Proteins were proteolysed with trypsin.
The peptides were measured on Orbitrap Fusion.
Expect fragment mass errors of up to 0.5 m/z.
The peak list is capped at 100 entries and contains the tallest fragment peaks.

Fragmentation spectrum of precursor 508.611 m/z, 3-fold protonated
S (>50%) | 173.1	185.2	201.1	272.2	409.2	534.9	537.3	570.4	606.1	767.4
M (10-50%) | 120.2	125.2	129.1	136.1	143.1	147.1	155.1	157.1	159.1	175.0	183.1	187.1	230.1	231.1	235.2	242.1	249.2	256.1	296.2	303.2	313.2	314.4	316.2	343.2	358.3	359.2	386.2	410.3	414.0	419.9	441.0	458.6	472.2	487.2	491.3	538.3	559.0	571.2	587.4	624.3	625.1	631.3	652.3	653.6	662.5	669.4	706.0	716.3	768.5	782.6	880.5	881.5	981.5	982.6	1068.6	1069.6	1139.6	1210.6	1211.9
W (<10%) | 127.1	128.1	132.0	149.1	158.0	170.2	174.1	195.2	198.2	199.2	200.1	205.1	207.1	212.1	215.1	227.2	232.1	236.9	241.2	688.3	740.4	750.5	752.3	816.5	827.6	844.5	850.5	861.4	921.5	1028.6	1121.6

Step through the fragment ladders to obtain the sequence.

A precursor at m/z 508.611 with charge 3+ means a neutral mass of 1522.811 Da.

The y ions, taken from the C-terminus, build up from water plus a proton (19.018):
y1 175.0: +156.0 = R
y2 272.2: +97.2 = P
y3 409.2: +137.0 = H
y4 537.3: +128.1 = K/Q
y5 652.3: +115.0 = D
y6 767.4: +115.1 = D
y7 880.5: +113.1 = L/I
y8 981.5: +101.0 = T
y9 1068.6: +87.1 = S
y10 1139.6: +71.0 = A
y11 1210.6: +71.0 = A
Last y -> MH+ (whole peptide): 313.2 = residues left unassigned

Partial sequence: (313.2 Da)AASTLDD(K/Q)HPR. Read L as L or I.

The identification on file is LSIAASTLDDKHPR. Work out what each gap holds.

The gap of 313.2 is LSI, calculated 313.200.
Calculated mass 1522.810 Da; observed 1522.811 Da.

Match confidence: 0.99
Ion assignments: a2 = 173.1, y2 = 272.2, y11^2 = 606.1, y9^2 = 534.9, b2 = 201.1, y10^2 = 570.4, y6 = 767.4, y4 = 537.3, y3 = 409.2, y1 = 175.0, y7 = 880.5, y8^2 = 491.3, y6 13C = 768.5, y5 = 652.3, y9 = 1068.6, y13^2 = 706.0, b3-H2O = 296.2, y1-H2O = 157.1, y12^2 = 662.5, y8 = 981.5, y7^2 = 441.0, y9 13C = 1069.6, y4 13C = 538.3, y8 13C = 982.6, y11 = 1210.6, y7 13C = 881.5, y3 13C = 410.3, y10 = 1139.6, y3^2 = 205.1